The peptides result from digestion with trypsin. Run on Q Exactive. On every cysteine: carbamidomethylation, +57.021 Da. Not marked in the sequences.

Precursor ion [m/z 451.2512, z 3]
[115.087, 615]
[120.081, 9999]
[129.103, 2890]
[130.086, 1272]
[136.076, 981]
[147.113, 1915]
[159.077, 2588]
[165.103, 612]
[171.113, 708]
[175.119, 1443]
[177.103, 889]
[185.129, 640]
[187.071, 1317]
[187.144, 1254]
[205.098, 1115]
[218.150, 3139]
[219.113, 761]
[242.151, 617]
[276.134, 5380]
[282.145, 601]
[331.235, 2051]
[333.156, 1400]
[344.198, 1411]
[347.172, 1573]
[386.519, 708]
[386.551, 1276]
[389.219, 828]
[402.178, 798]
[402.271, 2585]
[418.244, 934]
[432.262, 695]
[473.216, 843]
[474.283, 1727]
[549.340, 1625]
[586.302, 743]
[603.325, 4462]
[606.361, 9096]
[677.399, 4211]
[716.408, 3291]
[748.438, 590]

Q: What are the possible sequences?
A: FQGLASAAGFALAK (0.99)

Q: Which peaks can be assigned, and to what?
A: imm F (120.081), y6 (606.361), b2 (276.134), y7 (677.399), y2 (218.150), y1-H2O (129.103), int AS (159.077), y4 (402.271), y3 (331.235), y1 (147.113), y5 (549.340), int AAGF (347.172), b3 (333.156), y1-NH3 (130.086), int GF (205.098), int GF-CO (177.103), int GFAL (389.219), int FA (219.113), b6-H2O (586.302), int GL (171.113), int LA (185.129), int GLA (242.151), y8 (748.438)

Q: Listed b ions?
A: b2 and b3.

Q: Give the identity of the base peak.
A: The identity of the m/z 120.081 peak is imm F: the immonium ion of phenylalanine.

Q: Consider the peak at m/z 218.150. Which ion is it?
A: The peak at m/z 218.150 is the ion y2, which here means the last 2 residues (AK), charge 1+.